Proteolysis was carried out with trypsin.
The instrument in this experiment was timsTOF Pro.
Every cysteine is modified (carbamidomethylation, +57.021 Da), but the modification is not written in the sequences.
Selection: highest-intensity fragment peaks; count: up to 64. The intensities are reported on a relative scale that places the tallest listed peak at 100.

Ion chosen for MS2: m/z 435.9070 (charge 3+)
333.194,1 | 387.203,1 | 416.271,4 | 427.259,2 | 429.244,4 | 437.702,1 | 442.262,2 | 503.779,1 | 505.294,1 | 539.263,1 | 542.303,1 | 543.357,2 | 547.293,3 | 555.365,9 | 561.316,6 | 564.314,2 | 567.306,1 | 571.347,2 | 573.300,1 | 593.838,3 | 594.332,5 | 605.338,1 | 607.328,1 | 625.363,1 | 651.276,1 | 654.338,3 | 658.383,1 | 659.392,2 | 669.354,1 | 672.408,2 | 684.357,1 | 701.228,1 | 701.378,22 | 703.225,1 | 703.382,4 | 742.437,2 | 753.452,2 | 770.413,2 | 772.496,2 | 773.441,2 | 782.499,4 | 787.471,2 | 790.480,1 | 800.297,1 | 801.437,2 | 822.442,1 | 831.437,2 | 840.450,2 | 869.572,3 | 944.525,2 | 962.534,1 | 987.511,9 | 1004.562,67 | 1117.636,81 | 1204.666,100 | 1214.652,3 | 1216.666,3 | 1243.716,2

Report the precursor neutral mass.
The m/z less the proton mass (1.00728), all multiplied by 3, is 1304.699 Da.

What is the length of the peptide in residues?
11 residues in total.

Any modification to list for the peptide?
No.

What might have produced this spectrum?
TSIFRPGMLQR 98%

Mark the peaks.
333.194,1 n/a | 387.203,1 n/a | 416.271,4 n/a | 427.259,2 n/a | 429.244,4 y7^2 | 437.702,1 n/a | 442.262,2 n/a | 503.779,1 n/a | 505.294,1 n/a | 539.263,1 n/a | 542.303,1 n/a | 543.357,2 n/a | 547.293,3 n/a | 555.365,9 n/a | 561.316,6 n/a | 564.314,2 n/a | 567.306,1 n/a | 571.347,2 n/a | 573.300,1 n/a | 593.838,3 y10-H2O^2 | 594.332,5 y10-NH3^2 | 605.338,1 b5 | 607.328,1 n/a | 625.363,1 n/a | 651.276,1 n/a | 654.338,3 n/a | 658.383,1 n/a | 659.392,2 n/a | 669.354,1 n/a | 672.408,2 n/a | 684.357,1 y6-NH3 | 701.228,1 n/a | 701.378,22 y6 | 703.225,1 n/a | 703.382,4 n/a | 742.437,2 n/a | 753.452,2 n/a | 770.413,2 n/a | 772.496,2 n/a | 773.441,2 n/a | 782.499,4 n/a | 787.471,2 n/a | 790.480,1 n/a | 800.297,1 n/a | 801.437,2 n/a | 822.442,1 n/a | 831.437,2 n/a | 840.450,2 y7-NH3 | 869.572,3 n/a | 944.525,2 n/a | 962.534,1 n/a | 987.511,9 y8-NH3 | 1004.562,67 y8 | 1117.636,81 y9 | 1204.666,100 y10 | 1214.652,3 n/a | 1216.666,3 n/a | 1243.716,2 n/a

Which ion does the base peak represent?
For m/z 1204.666, the assignment is y10: the last 10 residues (SIFRPGMLQR), charge 1+.

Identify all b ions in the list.
b5.

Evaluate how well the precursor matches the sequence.
From the calculated m/z, 435.9081, an error of -2.4 ppm follows.

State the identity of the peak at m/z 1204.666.
The ion y10 accounts for m/z 1204.666: the last 10 residues (SIFRPGMLQR), charge 1+.